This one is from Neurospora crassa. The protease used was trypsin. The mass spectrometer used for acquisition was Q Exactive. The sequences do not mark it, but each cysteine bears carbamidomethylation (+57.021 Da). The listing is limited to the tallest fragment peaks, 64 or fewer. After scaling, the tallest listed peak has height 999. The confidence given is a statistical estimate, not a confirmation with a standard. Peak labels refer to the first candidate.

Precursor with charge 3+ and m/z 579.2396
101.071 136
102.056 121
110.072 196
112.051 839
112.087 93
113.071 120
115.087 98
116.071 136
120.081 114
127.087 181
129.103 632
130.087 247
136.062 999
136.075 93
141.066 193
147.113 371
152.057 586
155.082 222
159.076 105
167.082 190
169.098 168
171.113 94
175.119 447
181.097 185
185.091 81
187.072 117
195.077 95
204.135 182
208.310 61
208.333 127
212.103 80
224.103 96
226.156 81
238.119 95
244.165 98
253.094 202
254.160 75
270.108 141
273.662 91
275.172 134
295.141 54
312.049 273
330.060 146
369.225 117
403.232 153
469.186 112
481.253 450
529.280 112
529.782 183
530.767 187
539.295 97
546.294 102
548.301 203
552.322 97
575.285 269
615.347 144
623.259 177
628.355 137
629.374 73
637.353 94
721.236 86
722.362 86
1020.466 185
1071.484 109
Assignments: 147.113 y1 +K | 204.135 y2 +G | 275.172 y3 +A | 403.232 y5 +GA | 575.285 y7 +GD | 253.094 b2 +DH | 721.236 b6 | 129.103 y1-H2O | 130.087 y1-NH3 | 469.186 b4-H3PO4 | 623.259 b6-H3PO4 | 101.071 immonium Q | 110.072 immonium H | 120.081 immonium F
Possible peptides: {"DHFS[+79.9663]PGPGGTQGDGAAGK": "fairly confident"}
Precursor error: -1.7 ppm | Cleavages seen: 7 of 17 | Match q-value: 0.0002 | Source protein: Condensin complex subunit 2 (NCU02828, Q7SCS0) | Protein positions: 717-734 | Protein's organism: Neurospora crassa